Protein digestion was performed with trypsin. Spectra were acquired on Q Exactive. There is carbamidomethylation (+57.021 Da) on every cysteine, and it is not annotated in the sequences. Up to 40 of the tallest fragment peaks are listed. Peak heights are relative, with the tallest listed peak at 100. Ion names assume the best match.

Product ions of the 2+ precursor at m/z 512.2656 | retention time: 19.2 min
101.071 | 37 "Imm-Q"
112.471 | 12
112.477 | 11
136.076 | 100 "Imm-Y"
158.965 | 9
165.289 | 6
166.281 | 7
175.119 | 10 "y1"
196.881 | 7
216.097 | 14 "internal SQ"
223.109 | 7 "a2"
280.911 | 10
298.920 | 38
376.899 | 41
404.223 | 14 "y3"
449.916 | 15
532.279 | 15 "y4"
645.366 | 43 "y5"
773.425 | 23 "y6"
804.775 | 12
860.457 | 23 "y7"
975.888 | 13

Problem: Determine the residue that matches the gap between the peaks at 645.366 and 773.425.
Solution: For a gap of 128.059, the match is glutamine (Q), with residue mass 128.059.

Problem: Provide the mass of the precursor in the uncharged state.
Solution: Computed: 1022.517 Da. Method: (m/z − 1.00728) × 2.

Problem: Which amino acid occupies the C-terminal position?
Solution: That is arginine (R).

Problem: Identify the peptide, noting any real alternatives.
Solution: YSQIQTQR (near certain)

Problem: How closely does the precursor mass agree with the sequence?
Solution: +2.1 ppm, based on a calculated m/z of 512.2645.

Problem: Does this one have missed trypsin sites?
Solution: No missed cleavages.

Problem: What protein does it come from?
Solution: Neutral zinc metallopeptidase (TPE_1893, S5ZP14, Treponema pedis), residues 34 to 41.

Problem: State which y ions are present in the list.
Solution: y1, y3, y4, y5, y6 and y7.